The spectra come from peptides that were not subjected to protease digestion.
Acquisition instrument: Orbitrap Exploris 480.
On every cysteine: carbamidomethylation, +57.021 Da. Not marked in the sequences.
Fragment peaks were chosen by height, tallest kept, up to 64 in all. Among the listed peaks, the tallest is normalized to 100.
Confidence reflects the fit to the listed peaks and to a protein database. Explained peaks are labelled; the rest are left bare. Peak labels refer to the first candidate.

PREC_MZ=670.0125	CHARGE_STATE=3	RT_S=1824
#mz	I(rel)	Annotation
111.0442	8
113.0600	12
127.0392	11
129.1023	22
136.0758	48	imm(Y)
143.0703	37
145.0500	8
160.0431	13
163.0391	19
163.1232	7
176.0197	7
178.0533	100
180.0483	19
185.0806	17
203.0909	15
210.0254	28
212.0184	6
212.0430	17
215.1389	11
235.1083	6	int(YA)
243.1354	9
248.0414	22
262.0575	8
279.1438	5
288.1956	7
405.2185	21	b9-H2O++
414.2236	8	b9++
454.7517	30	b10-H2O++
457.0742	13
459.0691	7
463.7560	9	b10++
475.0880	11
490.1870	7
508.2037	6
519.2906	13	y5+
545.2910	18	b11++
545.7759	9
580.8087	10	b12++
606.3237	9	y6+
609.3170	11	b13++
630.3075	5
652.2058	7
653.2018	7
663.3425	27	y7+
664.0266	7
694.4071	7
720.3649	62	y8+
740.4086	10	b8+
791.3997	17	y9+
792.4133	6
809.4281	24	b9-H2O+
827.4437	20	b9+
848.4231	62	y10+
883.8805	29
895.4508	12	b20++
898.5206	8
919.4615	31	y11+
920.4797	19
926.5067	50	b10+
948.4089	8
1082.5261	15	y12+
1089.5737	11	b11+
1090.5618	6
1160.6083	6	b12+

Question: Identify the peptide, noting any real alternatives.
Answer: ARPVSSAASVYAGAGGSGSRIS
Estimated probability: 99%

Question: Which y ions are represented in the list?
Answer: y5, y6, y7, y8, y9, y10, y11 and y12.

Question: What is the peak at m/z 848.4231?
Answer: Ion: y10+. m/z: 848.4231. Corresponds to the last 10 residues (GAGGSGSRIS), charge 1+.

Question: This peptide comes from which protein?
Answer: Keratin, type I cytoskeletal 18 (KRT18, P05783), residues 26 to 47.

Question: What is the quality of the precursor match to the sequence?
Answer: Computed m/z 670.0117, giving +1.1 ppm error.